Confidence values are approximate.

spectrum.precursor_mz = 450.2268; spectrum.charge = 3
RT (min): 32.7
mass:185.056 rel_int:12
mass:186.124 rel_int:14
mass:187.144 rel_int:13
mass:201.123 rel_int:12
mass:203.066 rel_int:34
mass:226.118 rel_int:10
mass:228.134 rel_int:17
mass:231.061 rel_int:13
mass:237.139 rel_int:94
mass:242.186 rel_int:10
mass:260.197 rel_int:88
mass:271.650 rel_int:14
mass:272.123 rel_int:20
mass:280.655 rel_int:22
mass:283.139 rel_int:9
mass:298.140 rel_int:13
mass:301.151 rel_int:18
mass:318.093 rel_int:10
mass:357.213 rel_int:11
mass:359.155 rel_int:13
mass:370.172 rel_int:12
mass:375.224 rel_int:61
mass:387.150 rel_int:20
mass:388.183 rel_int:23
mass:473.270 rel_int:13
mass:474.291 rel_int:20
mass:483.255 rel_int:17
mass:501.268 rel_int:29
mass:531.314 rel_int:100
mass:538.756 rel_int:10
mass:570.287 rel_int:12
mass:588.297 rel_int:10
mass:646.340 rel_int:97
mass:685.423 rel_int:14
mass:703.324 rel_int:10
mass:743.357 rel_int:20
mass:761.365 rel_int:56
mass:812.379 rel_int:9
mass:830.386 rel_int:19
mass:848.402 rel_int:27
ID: GKDSLSDDGVDLK (prob. 0.99)
Molecular formula: C55H93N15O24 | Calculated monoisotopic mass: 1347.6518 Da | Cleavages seen: 10 of 12 | Species: Homo sapiens | Measured neutral mass: 1347.659 Da | Residues whose order the peaks leave open: G1-K2, L12-K13
Peak annotations: {"y2+": 260.197, "y3+": 375.224, "y4+": 474.291, "y5+": 531.314, "y6+": 646.340, "y7+": 761.365, "y8+": 848.402, "b2+": 186.124, "b3+": 301.151, "b4+": 388.183, "b5+": 501.268, "b6+": 588.297, "b7+": 703.324, "y2-H2O+": 242.186, "y3-H2O+": 357.213, "y7-H2O+": 743.357, "y8-H2O+": 830.386, "b3-H2O+": 283.139, "b4-H2O+": 370.172, "b5-H2O+": 483.255, "b6-H2O+": 570.287, "a5+": 473.270, "DS-H2O internal": 185.056, "SL internal": 201.123, "DS internal": 203.066, "DD internal": 231.061, "DGV internal": 272.123, "SDD internal": 318.093, "DDGV internal": 387.150}

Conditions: Sample: Homo sapiens. Experimental condition: material: exosomes (extracellular vesicles) from AML blasts; clinical group: acute myeloid leukemia; method: LC-MS/MS, Q Exactive. The protease used was trypsin. Fragmentation = HCD.